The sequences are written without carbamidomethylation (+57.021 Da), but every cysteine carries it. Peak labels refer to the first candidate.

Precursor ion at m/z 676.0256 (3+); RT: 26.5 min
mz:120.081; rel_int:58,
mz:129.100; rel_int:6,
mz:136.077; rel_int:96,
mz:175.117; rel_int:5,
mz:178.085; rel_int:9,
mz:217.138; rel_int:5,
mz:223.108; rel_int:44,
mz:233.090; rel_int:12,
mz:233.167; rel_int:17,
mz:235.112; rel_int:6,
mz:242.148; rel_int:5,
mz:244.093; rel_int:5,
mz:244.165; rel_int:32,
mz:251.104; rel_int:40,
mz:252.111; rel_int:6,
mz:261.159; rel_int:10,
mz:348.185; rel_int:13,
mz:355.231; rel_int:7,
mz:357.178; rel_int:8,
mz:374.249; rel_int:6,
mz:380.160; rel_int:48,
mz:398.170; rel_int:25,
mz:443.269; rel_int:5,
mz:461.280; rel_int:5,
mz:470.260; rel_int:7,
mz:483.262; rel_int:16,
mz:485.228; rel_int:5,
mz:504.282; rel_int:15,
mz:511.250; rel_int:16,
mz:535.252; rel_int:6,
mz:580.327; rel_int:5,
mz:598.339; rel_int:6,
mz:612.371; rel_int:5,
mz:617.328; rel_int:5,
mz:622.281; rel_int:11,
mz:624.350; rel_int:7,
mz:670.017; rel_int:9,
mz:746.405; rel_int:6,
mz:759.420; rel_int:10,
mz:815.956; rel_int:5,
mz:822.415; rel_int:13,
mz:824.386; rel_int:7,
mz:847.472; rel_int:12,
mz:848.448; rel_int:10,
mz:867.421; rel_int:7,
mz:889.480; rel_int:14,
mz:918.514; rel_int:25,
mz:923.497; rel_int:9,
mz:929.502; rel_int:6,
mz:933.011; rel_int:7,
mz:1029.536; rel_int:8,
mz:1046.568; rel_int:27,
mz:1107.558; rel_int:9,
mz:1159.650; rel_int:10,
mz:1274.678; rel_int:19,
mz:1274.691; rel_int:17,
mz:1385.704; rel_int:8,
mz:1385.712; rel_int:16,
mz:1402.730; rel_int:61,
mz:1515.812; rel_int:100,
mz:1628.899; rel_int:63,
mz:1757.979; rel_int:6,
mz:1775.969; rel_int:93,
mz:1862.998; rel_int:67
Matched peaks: 244.165 y2 +PK, 504.282 y4 +PY, 746.405 y6 +NK, 847.472 y7 +T, 918.514 y8 +A, 1046.568 y9 +Q, 1159.650 y10 +L, 580.327 y10 2+, 1274.678 y11 +D, 1402.730 y12 +Q, 1515.812 y13 +L, 1628.899 y14 +L, 1775.969 y15 +F, 1862.998 y16 +S, 251.104 b2 +YS, 398.170 b3 +F, 511.250 b4 +L, 624.350 b5 +L, 867.421 b7 +QD, 1029.536 y9-NH3, 1385.704 y12-NH3, 1757.979 y15-H2O, 923.497 y16-NH3 2+, 233.090 b2-H2O, 380.160 b3-H2O, 223.108 a2, 483.262 a4, 670.017 precursor-H2O 3+, 242.148 int LQ, 244.093 int QD, 261.159 int FL, 355.231 int LLQ, 357.178 int LQD, 470.260 int LLQD, 120.081 imm(F), 136.077 imm(Y)
Best candidate: YSFLLQDLQATNKPYPK
Probability correct: 0.99
Formula: C95H144N22O27; Cleavages seen: 13 of 16; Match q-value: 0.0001

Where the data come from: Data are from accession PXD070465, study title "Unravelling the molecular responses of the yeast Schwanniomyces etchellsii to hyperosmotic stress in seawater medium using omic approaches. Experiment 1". Cells lysed, protein cleaned on 1D SDS-PAGE gel, trypsin digestion; nanoLC C18, 45 min gradient, TripleTOF 6600plus in SWATH mode, spectral library from gel slices. Recorded for this sample: organism: Schwanniomyces etchellsii; strain: CECT 11406; material: yeast cells. Enzymatic digestion was performed using trypsin. The mass spectrometer was TripleTOF 6600+.